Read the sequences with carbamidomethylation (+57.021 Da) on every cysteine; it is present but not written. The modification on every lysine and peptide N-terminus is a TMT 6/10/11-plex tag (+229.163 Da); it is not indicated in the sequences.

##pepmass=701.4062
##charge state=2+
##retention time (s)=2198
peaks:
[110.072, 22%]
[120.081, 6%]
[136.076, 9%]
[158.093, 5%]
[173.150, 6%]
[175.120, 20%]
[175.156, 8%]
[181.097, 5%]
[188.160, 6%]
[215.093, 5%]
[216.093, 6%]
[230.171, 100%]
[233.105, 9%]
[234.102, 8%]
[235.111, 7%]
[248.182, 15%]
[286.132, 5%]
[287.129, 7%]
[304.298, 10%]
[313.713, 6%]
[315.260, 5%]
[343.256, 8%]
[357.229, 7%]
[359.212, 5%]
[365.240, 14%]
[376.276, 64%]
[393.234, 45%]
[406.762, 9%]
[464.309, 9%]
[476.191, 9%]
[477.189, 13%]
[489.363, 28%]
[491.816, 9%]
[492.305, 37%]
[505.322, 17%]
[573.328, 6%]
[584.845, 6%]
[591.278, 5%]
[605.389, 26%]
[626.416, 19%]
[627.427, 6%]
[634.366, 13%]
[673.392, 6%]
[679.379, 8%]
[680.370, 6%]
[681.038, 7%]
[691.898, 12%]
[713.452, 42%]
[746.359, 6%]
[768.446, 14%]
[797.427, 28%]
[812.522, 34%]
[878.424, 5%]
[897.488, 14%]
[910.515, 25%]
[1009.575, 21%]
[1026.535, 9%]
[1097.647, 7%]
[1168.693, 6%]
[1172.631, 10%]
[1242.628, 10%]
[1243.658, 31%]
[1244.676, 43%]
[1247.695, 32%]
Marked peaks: 376.276: y1, 505.322: y2, 634.366: y3, 797.427: y4, 910.515: y5, 1009.575: y6, 393.234: b1, 492.305: b2, 605.389: b3, 768.446: b4, 897.488: b5, 1026.535: b6, 365.240: a1, 464.309: a2, 136.076: imm Y, 230.171: cleaved tag
Proposed peptides: {"YVLYEEK": "very high, 99%"}
Modified residues: only the fixed ones
Share of listed intensity explained: 45%
Backbone bonds with an ion: 6 of 6
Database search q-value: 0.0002
Measured neutral mass: 1400.798 Da

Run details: The origin of the sample is Rattus norvegicus. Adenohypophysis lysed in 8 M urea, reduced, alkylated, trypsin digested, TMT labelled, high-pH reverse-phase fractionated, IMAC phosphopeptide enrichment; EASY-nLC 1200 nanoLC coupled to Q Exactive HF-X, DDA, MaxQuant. The sample: material: adenohypophysis; multiplexed conditions: negative control and GnRH (gonadorelin) treated. Protease for the digest: trypsin. The spectra were recorded with HCD fragmentation.